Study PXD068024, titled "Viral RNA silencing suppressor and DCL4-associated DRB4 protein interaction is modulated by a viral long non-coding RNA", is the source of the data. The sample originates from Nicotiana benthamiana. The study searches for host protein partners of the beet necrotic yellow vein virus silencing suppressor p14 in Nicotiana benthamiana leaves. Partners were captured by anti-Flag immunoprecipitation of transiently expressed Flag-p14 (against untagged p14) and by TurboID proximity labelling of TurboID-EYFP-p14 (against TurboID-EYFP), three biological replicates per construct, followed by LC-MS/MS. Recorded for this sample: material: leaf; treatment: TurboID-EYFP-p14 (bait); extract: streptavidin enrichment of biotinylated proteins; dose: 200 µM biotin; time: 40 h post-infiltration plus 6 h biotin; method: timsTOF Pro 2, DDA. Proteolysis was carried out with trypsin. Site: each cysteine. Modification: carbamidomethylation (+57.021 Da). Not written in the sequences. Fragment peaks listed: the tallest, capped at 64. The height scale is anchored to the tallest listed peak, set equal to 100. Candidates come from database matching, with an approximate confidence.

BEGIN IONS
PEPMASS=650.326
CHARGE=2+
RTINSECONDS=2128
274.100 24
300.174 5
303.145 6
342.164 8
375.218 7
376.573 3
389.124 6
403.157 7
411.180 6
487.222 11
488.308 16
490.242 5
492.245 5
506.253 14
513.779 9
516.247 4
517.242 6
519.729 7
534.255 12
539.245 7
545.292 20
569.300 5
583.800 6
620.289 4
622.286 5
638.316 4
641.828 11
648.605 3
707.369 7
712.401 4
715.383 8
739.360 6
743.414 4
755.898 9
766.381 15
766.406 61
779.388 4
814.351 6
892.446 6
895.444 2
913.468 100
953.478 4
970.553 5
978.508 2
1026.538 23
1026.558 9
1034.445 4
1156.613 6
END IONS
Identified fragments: 375.218 is y3 +VEK, 488.308 is y4 +I, 766.406 is y6 +DY, 913.468 is y7 +F, 1026.558 is y8 +L, 513.779 is y8++, 274.100 is b3 +SGE, 534.255 is b5 +LF, 895.444 is y7-H2O, 569.300 is y9-H2O++, 516.247 is b5-H2O
Peptide: SGELFDYIVEK
Conf.: 99%
Alternative assignments: none
Mods: none | Calculated mass: 1298.6394 Da | Order taken from the database: S1-E3, D6-Y7, V9-K11